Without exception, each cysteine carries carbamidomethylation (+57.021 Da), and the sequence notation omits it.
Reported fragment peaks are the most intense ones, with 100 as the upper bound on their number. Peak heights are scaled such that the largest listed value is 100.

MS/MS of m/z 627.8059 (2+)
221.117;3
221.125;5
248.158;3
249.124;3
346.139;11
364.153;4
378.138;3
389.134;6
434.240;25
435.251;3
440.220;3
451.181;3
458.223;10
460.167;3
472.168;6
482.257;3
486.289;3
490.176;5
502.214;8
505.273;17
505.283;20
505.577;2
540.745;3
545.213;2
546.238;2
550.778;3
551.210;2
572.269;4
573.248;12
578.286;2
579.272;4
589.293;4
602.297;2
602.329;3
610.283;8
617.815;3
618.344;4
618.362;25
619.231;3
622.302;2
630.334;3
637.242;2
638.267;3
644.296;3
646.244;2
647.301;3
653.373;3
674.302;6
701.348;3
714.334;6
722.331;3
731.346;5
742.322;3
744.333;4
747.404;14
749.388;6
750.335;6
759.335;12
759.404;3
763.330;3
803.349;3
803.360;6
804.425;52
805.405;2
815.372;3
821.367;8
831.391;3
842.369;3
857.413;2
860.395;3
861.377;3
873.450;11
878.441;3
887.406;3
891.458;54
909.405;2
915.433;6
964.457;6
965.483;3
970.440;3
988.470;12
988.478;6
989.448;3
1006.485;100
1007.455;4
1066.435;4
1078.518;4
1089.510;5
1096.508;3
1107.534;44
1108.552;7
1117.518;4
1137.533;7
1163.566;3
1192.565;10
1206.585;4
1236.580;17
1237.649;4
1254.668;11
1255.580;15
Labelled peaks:
y2 +TK: 248.158
y3 +W: 434.240
y4 +A: 505.273
y5 +L: 618.362
y6 +E: 747.404
y7 +G: 804.425
y8 +S: 891.458
y9 +D: 1006.485
y10 +T: 1107.534
b2 +FT: 249.124
b3 +D: 364.153
b4 +S: 451.181
b6 +GE: 637.242
b7 +L: 750.335
b8 +A: 821.367
b9 +W: 1007.455
y8-H2O: 873.450
y9-H2O: 988.470
b3-H2O: 346.139
b6-H2O: 619.231
b8-H2O: 803.360
b9-H2O: 989.448
a7: 722.331
internal-DSGE: 389.134
Shortlist:
* FTDSGELAWTK, probability 0.99
Formula: C57H83N13O19
Share of listed intensity explained: 54%
Observed mass: 1253.597 Da

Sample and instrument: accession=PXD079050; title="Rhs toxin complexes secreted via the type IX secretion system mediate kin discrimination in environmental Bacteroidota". Material from Chryseobacterium nematophagum was analysed. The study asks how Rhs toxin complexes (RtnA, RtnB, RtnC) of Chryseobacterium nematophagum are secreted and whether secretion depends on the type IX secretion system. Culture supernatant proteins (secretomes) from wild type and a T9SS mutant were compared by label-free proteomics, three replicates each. Sample details: material: culture supernatant (secreted proteins); genotype: wild type; time: overnight culture; extract: TCA precipitation. The digest was prepared with trypsin. Spectra were acquired on timsTOF HT.